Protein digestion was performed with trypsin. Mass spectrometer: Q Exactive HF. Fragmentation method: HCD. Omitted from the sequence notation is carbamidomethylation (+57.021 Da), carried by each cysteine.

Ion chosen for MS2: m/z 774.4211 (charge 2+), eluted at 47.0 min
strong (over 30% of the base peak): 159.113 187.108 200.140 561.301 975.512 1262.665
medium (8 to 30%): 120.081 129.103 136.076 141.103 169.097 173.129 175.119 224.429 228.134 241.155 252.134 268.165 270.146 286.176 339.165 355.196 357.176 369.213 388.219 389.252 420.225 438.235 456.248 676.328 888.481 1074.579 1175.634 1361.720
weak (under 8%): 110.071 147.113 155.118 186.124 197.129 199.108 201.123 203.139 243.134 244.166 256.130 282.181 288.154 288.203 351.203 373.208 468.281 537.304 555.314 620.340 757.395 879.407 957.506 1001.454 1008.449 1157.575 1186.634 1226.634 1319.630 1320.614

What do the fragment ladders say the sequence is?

The precursor sits at m/z 774.4211 with charge 2+, so the neutral mass is 1546.828 Da.

y ladder from the C-terminus, baseline water + proton = 19.018:
y1 175.119: +156.101 = R
y2 288.203: +113.084 = L/I
y3 389.252: +101.049 = T
y5 561.301: +172.049 = a gap that may be D + G (this step gives no order)
y6 676.328: +115.027 = D
y8 888.481: +212.153 = a gap that may be L/I + V (this step gives no order)
y9 975.512: +87.031 = S
y10 1074.579: +99.067 = V
y11 1175.634: +101.055 = T
y12 1262.665: +87.031 = S
y13 1361.720: +99.055 = V
Difference between MH+ and the last y ion: 186.11 = a gap that may be S + V (this step gives no order)

Reading from the N-terminal end, the b series starts at a proton (1.007):
b2 187.108: +186.101 = a gap that may be S + V (this step gives no order)
b3 286.176: +99.068 = V
b4 373.208: +87.032 = S

Combined: [186.101]VSTVS[212.153]D[172.049]TLR. These steps give only the mass of each gap. Each L may be isoleucine.

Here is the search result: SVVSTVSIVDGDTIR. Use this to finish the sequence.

SV accounts for the 186.101 gap (calc. 186.100).
IV accounts for the 212.153 gap (calc. 212.152).
GD accounts for the 172.049 gap (calc. 172.048).
Whole peptide: calculated 1546.820 Da, measured 1546.828.

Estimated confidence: 0.99
Peak assignments: 175.119: y1; 288.203: y2; 389.252: y3; 561.301: y5; 676.328: y6; 888.481: y8; 975.512: y9; 1074.579: y10; 1175.634: y11; 1262.665: y12; 1361.720: y13; 187.108: b2; 286.176: b3; 373.208: b4; 957.506: y9-H2O; 169.097: b2-H2O; 268.165: b3-H2O; 355.196: b4-H2O; 456.248: b5-H2O; 555.314: b6-H2O; 159.113: a2; 173.129: internal-TV-CO; 201.123: internal-TV; 270.146: internal-VST-H2O; 288.154: internal-VST